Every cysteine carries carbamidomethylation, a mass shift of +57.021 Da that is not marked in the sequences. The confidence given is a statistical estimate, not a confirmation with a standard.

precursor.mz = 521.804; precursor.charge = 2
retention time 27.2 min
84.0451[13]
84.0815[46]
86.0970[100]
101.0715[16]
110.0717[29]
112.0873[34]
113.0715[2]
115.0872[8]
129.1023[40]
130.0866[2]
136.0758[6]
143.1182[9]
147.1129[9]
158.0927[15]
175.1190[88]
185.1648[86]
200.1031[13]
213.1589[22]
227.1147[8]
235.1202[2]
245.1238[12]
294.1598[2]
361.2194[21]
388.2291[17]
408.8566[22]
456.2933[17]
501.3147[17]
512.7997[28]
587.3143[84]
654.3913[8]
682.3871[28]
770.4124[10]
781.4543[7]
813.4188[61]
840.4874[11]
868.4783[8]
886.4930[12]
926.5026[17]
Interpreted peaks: y1 +R = 175.1190 | y3 +VS = 361.2194 | y5 +PE = 587.3143 | y5^2 = 294.1598 | b2 +VL = 213.1589 | b4 +SR = 456.2933 | b6 +PE = 682.3871 | b7 +V = 781.4543 | b8 +S = 868.4783 | y1-NH3 = 158.0927 | y2-NH3 = 245.1238 | y7-NH3 = 813.4188 | y8-NH3 = 926.5026 | a2 = 185.1648 | a6 = 654.3913 | a8 = 840.4874 | precursor-H2O^2 = 512.7997 | Imm-E-H2O = 84.0451 | Imm-L/I = 86.0970 | Imm-R-NH3 = 112.0873
Proposed peptide: VLSRPEVSR (99%)
PTMs: none; Bond coverage: 5 of 8; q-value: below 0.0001

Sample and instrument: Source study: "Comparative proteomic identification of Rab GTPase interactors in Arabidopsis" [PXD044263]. Sampled organism(s): Arabidopsis thaliana. Sample conditions: strain: Col-0; material: roots; treatment: naphthyl acetic acid; dose: 5 µM; time: 3 days after treatment (17 days growth); medium: 0.3x Murashige and Skoog, 1% sucrose, liquid; extract: anti-GFP co-immunoprecipitation of crosslinked microsomes. The protease used was trypsin. Data were collected on Q Exactive.